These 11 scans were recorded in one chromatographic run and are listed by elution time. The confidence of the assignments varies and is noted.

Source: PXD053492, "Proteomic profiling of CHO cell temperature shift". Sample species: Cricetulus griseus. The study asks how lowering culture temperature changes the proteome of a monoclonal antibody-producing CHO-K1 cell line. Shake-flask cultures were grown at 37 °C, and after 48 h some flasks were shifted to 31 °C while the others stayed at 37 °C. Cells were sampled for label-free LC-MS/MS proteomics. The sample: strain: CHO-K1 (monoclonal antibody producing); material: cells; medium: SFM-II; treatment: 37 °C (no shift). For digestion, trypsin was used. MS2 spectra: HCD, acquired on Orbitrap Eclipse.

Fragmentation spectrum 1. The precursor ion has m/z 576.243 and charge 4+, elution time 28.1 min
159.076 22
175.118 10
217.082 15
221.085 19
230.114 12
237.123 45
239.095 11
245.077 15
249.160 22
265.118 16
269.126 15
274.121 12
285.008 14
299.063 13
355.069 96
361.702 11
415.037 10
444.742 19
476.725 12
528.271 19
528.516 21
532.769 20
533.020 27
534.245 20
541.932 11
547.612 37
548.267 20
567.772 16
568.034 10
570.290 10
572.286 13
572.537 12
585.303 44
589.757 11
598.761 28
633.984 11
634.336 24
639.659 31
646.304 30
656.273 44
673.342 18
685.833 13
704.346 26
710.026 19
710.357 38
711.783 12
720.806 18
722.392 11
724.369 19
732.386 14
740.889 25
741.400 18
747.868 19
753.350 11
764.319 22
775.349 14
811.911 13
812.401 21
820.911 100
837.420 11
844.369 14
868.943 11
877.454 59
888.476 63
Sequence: KSLDSDESEDEDDDYQQKR, 0.99
Chemical formula: C91H140N26O44
Calculated mass: 2300.9517 Da
Interpreted peaks: 175.118 (y1), 361.702 (y5(2+)), 476.725 (y7(2+)), 534.245 (y8(2+)), 589.757 (y9-H2O(2+)), 598.761 (y9(2+)), 646.304 (b6), 656.273 (y10(2+)), 711.783 (y11-H2O(2+)), 720.806 (y11(2+)), 722.392 (y5), 764.319 (y12(2+)), 775.349 (b7), 837.420 (y6), 844.369 (b8-H2O)

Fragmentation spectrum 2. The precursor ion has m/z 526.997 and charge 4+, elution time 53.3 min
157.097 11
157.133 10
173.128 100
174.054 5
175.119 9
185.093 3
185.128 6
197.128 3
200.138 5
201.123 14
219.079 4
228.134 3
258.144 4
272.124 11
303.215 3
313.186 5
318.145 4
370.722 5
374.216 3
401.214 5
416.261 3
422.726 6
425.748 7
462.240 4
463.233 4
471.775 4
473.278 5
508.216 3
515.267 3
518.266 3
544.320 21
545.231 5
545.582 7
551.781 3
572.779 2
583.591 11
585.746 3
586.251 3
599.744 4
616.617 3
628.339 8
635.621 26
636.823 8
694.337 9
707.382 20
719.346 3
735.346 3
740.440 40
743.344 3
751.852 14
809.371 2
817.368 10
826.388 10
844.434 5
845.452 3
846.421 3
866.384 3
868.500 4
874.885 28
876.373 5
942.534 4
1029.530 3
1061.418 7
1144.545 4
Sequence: SLGVDMDDKDNAHYAVQAR, 0.99
Chemical formula: C87H137N27O32S
Calculated mass: 2103.9644 Da
Interpreted peaks: 157.097 (internal GV), 173.128 (a2), 175.119 (y1), 200.138 (internal VQ-CO), 201.123 (b2), 228.134 (internal VQ), 258.144 (b3), 272.124 (internal GVD), 374.216 (y3), 422.726 (y7(2+)), 463.233 (y12(3+)), 473.278 (y4), 515.267 (y9(2+)), 544.320 (y5), 572.779 (y10(2+)), 583.591 (y15(3+)), 616.617 (y16(3+)), 635.621 (y17(3+)), 636.823 (y11(2+)), 694.337 (y12(2+)), 707.382 (y6), 743.344 (y13-NH3(2+)), 751.852 (y13(2+)), 817.368 (y14(2+)), 844.434 (y7), 866.384 (b16(2+)), 874.885 (y15(2+)), 1029.530 (y9), 1144.545 (y10)

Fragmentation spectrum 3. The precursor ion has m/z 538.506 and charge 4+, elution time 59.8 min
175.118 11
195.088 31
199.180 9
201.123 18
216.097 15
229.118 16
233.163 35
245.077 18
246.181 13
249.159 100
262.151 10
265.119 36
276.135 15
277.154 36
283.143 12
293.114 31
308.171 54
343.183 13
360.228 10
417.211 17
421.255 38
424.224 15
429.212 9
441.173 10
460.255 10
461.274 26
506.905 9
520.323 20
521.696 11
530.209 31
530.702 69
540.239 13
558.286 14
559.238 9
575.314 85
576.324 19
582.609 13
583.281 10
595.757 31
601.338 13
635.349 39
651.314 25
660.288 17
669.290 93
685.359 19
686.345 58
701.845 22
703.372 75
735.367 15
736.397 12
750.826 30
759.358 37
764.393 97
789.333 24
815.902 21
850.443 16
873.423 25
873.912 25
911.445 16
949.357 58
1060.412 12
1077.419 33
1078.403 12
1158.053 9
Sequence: YEIDLDTSDHAHLEHISR, 0.90
Chemical formula: C92H139N27O33
Calculated mass: 2150.0029 Da
Interpreted peaks: 175.118 (y1), 262.151 (y2), 265.119 (a2), 293.114 (b2), 582.609 (y15(3+)), 651.314 (y11(2+)), 701.845 (y12(2+)), 736.397 (y6-H2O), 759.358 (y13(2+)), 815.902 (y14(2+)), 873.423 (y15(2+))
Likely interfering peptide: GHIIVDEFQNTNVK, 3+, precursor 538.61. Ions: 195.088 (b2), 246.181 (y2), 308.171 (b3), 421.255 (b4), 461.274 (y4), 520.323 (b5), 575.314 (y5), 635.349 (b6), 703.372 (y6), 764.393 (b7), 850.443 (y7)

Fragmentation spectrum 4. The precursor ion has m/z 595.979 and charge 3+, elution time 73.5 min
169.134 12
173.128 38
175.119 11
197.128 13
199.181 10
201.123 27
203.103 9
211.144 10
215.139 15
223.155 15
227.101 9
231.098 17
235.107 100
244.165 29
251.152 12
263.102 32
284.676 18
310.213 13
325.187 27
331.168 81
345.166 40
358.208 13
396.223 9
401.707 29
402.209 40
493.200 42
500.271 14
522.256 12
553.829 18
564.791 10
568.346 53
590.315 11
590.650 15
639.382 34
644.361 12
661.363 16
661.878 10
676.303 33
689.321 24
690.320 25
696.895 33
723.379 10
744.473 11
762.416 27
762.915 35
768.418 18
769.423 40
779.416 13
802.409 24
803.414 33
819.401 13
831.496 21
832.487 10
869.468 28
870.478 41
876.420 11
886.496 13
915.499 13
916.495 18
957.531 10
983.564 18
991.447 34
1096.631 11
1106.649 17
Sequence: DFMATNPEHLEILKK, 0.60
Interpreted peaks: 235.107 (a2), 263.102 (b2), 553.829 (y9(2+)), 696.895 (y12(2+)), 762.416 (y13(2+)), 762.915 (y13(2+) iso1), 1106.649 (y9)

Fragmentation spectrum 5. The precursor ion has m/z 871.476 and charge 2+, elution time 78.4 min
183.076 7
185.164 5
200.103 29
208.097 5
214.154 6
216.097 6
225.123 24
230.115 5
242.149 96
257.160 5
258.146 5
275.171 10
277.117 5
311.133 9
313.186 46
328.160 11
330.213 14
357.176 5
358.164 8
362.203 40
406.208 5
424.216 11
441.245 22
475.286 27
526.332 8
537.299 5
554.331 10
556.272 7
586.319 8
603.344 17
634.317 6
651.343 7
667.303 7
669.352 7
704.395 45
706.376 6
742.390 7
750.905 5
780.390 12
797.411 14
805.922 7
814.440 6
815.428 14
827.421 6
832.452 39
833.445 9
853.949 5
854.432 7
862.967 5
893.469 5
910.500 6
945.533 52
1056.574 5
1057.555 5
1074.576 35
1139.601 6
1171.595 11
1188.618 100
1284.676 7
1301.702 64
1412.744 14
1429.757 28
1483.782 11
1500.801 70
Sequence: LQAQLNELQTQLSQK, 0.99
Chemical formula: C74H128N22O26
Calculated mass: 1740.9370 Da
Interpreted peaks: 200.103 (internal QA), 214.154 (a2), 216.097 (internal SQ), 225.123 (b2-NH3), 230.115 (internal QT), 242.149 (b2), 257.160 (y2-H2O), 258.146 (y2-NH3), 275.171 (y2), 313.186 (b3), 328.160 (internal QAQ), 357.176 (internal LNE), 362.203 (y3), 424.216 (b4-NH3), 441.245 (b4), 475.286 (y4), 526.332 (a5), 537.299 (b5-NH3), 554.331 (b5), 586.319 (y5-NH3), 603.344 (y5), 651.343 (b6-NH3), 704.395 (y6), 706.376 (y12-H2O(2+)), 742.390 (y13-NH3(2+)), 750.905 (y13(2+)), 780.390 (b7-NH3), 797.411 (b7), 805.922 (y14-H2O(2+)), 814.440 (y7-H2O), 815.428 (y7-NH3), 832.452 (y7), 862.967 (precursor-NH3(2+)), 893.469 (b8-NH3), 910.500 (b8), 945.533 (y8), 1056.574 (y9-H2O), 1057.555 (y9-NH3), 1074.576 (y9), 1139.601 (b10), 1171.595 (y10-NH3), 1188.618 (y10), 1284.676 (y11-NH3), 1301.702 (y11), 1412.744 (y12-NH3), 1429.757 (y12), 1483.782 (y13-NH3), 1500.801 (y13)

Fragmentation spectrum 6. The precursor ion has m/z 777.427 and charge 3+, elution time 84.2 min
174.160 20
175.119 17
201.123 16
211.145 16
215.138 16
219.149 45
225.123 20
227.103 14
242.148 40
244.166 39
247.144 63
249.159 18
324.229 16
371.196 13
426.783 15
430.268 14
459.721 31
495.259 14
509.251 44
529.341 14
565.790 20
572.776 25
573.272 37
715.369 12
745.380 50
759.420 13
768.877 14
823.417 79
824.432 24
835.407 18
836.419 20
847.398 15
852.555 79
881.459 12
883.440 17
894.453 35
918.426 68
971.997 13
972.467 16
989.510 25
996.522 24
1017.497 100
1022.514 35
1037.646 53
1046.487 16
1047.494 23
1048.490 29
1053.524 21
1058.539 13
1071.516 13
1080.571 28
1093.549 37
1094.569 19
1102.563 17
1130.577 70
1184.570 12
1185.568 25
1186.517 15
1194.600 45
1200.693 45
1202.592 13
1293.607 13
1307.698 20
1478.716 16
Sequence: SRPSSTSSGAVLYGQPLLVSVPK, 0.90
Chemical formula: C103H172N28O33
Calculated mass: 2329.2642 Da
Interpreted peaks: 244.166 (y2), 324.229 (internal PLL), 426.783 (y8(2+)), 430.268 (y4), 459.721 (b10(2+)), 509.251 (b11(2+)), 529.341 (y5), 565.790 (b12(2+)), 836.419 (b17-NH3(2+)), 847.398 (b9), 852.555 (y8), 918.426 (b10), 1017.497 (b11), 1037.646 (y10), 1130.577 (b12), 1200.693 (y11), 1478.716 (b15)

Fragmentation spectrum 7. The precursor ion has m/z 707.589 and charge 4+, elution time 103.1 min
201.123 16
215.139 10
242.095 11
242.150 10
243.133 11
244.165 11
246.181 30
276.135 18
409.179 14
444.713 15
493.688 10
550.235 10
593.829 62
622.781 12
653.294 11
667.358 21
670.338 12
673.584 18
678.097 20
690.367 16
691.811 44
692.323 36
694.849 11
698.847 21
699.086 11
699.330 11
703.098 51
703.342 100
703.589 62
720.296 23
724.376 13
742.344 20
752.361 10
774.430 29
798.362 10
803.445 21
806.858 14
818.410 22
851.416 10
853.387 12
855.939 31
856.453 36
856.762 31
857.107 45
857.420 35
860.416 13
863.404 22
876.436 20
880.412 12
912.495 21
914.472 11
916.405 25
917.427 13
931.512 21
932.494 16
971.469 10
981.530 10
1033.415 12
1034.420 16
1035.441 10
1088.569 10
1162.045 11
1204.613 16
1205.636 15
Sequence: FQPGDTLTEILETPATSEQEAEHQR, 0.90
Chemical formula: C120H187N33O46
Calculated mass: 2826.3308 Da
Interpreted peaks: 276.135 (b2), 691.811 (y12(2+)), 703.098 (precursor-H2O(4+)), 703.342 (precursor-NH3(4+)), 703.589 (precursor-NH3(4+) iso1), 742.344 (y13(2+)), 798.362 (y14-NH3(2+)), 806.858 (y14(2+)), 851.416 (y23(3+)), 860.416 (b8), 863.404 (y15(2+))

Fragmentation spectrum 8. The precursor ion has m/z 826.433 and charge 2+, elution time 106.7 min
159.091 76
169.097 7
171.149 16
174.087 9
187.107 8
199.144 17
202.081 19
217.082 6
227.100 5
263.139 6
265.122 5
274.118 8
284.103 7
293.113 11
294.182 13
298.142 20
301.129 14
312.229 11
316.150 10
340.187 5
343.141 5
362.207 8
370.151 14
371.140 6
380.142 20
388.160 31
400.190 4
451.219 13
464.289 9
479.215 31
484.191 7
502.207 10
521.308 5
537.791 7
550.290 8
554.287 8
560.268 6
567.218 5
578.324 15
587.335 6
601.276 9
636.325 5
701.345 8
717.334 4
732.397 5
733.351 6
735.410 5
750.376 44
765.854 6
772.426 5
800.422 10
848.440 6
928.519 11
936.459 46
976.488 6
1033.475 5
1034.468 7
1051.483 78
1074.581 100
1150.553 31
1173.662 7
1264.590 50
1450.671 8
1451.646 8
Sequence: VSEYVPEIVDFVQK, 0.99
Chemical formula: C77H118N16O24
Calculated mass: 1650.8505 Da
Interpreted peaks: 169.097 (b2-H2O), 187.107 (b2), 298.142 (b3-H2O), 316.150 (b3), 340.187 (internal PEI), 380.142 (internal SEY), 451.219 (a4), 479.215 (b4), 521.308 (y4), 537.791 (y9(2+)), 560.268 (b5-H2O), 578.324 (y10-H2O(2+)), 587.335 (y10(2+)), 636.325 (y5), 701.345 (internal PEIVDF), 735.410 (y6), 1074.581 (y9), 1173.662 (y10)

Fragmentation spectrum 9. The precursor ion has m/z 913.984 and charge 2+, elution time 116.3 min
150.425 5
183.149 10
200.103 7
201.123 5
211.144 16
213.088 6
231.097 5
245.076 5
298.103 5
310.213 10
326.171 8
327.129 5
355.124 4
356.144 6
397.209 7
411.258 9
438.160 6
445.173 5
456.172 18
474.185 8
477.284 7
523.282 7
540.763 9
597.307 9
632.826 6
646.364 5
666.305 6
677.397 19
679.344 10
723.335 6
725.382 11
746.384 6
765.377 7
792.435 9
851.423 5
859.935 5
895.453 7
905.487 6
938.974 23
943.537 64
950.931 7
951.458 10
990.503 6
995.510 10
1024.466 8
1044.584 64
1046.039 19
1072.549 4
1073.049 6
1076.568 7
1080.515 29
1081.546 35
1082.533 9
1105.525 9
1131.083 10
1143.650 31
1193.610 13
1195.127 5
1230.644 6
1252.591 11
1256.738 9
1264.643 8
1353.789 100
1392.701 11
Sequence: EDAGTPLVTPSLLQMVR, 0.90
Chemical formula: C79H135N21O26S
Calculated mass: 1825.9608 Da
Interpreted peaks: 183.149 (internal PL-CO), 201.123 (internal VT), 211.144 (internal PL), 245.076 (b2), 298.103 (b3-H2O), 310.213 (internal PLV), 355.124 (b4-H2O), 411.258 (internal TPLV), 456.172 (b5-H2O), 474.185 (b5), 646.364 (y5), 666.305 (b7-H2O), 677.397 (y12(2+)), 765.377 (b8-H2O), 943.537 (y8), 1044.584 (y9), 1143.650 (y10), 1256.738 (y11), 1353.789 (y12)

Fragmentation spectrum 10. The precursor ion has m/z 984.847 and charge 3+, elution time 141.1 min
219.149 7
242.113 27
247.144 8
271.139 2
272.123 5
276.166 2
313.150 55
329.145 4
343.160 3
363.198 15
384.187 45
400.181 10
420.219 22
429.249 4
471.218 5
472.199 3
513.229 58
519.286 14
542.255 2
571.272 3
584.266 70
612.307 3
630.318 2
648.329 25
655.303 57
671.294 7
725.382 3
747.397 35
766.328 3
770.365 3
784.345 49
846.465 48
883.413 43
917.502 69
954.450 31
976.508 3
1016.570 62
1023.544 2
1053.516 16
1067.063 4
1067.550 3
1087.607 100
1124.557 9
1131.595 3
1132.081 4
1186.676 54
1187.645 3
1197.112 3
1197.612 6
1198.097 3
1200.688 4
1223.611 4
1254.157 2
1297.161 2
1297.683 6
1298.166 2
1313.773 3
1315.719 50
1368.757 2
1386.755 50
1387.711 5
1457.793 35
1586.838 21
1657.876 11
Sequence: VFLSLMESGWFDNLLLDIDKADAIVK, 0.90
Chemical formula: C137H214N30O40S
Calculated mass: 2951.5354 Da
Interpreted peaks: 219.149 (a2), 247.144 (b2), 429.249 (b4-H2O), 1023.544 (y18(2+)), 1067.063 (y19(2+)), 1087.607 (y10), 1131.595 (y20(2+)), 1197.112 (y21(2+)), 1197.612 (y21(2+) iso1), 1200.688 (y11), 1297.161 (y23(2+)), 1313.773 (y12)

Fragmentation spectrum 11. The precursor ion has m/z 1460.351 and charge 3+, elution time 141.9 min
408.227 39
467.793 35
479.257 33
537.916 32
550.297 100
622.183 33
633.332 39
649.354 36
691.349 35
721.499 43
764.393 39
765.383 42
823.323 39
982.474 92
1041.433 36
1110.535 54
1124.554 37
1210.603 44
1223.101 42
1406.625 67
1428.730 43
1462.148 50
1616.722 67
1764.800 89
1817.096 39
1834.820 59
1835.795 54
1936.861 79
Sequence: LQIQC[Carbamidomethyl]VVEDDKVGTDMLEEQITAFEDYVQSMDVAAFNK, 0.60
Interpreted peaks: 408.227 (y3), 479.257 (y4), 550.297 (y5), 649.354 (y6), 764.393 (y7), 982.474 (y9), 1110.535 (y10), 1616.722 (y14), 1834.820 (y16)